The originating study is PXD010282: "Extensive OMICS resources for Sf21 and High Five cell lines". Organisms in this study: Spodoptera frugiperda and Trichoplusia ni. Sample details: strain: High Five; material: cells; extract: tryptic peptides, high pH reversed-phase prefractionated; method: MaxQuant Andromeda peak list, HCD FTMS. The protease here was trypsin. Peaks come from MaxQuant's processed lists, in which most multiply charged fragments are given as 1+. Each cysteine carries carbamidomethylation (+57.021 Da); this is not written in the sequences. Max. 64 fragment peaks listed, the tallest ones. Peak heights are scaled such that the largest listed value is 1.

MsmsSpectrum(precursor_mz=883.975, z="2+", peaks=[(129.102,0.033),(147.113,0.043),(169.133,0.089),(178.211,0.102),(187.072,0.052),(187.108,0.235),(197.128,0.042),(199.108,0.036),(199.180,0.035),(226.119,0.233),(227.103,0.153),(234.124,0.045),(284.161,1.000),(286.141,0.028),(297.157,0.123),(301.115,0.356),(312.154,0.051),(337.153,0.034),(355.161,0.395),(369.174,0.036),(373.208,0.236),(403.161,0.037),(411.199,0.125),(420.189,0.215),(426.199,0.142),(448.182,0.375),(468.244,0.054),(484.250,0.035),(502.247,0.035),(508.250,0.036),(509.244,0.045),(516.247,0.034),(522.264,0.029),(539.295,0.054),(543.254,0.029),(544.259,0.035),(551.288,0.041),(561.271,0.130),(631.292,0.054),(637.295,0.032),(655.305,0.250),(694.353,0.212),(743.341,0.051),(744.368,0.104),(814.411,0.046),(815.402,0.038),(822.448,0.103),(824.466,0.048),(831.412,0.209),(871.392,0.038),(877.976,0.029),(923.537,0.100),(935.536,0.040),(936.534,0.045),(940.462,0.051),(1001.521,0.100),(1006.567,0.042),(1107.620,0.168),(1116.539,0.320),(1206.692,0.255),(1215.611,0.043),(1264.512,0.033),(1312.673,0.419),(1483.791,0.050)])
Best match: DANFIVTAIKPAQNPPA
Chance of being right: 99%
Molecular formula: C80H127N21O24
Calculated mass: 1765.9363 Da
Bonds covered: 11 of 16
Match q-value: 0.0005
Organism: Trichoplusia ni
Neutral mass: 1765.935 Da
Peptide ends: one end was not made by the enzyme
Order not fixed by the main ion series: D1-A2, P11-N14, P16-A17
Interpreted peaks:
| m/z | ion |
|---|---|
| 187.108 | y2 |
| 284.161 | y3 |
| 694.353 | y7 |
| 822.448 | y8 |
| 935.536 | y9 |
| 1006.567 | y10 |
| 1107.620 | y11 |
| 1206.692 | y12 |
| 187.072 | b2 |
| 301.115 | b3 |
| 448.182 | b4 |
| 561.271 | b5 |
| 1483.791 | b14 |
| 543.254 | b5-H2O |
| 814.411 | b8-H2O |
| 815.402 | b8-NH3 |
| 420.189 | a4 |
| 297.157 | int PAQ |
| 411.199 | int PAQN |
| 508.250 | int PAQNP |
| 936.534 | y9 iso1 |